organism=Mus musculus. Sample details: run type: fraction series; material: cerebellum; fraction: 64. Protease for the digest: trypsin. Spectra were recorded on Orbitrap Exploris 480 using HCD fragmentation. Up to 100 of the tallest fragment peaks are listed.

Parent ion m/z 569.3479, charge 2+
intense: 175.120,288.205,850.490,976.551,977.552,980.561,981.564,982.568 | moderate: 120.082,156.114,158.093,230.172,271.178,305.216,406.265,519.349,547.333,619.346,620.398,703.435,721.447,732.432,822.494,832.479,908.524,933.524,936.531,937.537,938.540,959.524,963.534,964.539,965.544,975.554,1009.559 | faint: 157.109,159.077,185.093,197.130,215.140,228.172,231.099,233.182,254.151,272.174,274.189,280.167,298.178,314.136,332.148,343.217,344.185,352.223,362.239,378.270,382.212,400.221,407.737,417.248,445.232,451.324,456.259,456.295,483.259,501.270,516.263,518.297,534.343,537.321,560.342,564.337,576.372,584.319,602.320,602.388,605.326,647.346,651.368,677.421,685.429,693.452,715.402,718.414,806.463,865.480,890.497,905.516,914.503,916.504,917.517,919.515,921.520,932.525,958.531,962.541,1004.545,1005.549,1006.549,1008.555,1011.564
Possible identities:
  [TMTpro]-TLTTELR: very strong
Formula: C43[13C]7H89N11[15N]2O16; Calculated mass: 1136.6726 Da; Error: +7.6 ppm; Matched intensity: 36%; Bonds covered: 6 of 6; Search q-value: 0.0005; Taxon: Mus musculus; Order not shown by the fragments: none
Explained peaks: 175.120 y1; 288.205 y2; 417.248 y3; 518.297 y4; 619.346 y5; 732.432 y6; 406.265 b1; 519.349 b2; 620.398 b3; 721.447 b4; 850.490 b5; 157.109 y1-18; 158.093 y1-17; 271.178 y2-17; 400.221 y3-17; 501.270 y4-17; 602.320 y5-17; 715.402 y6-17; 602.388 b3-18; 703.435 b4-18; 832.479 b5-18; 378.270 a1; 693.452 a4; 822.494 a5; 560.342 precursor-18^2; 314.136 TTE-18 internal; 332.148 TTE internal; 344.185 TEL internal; 445.232 LTTE internal; 305.216 intact tag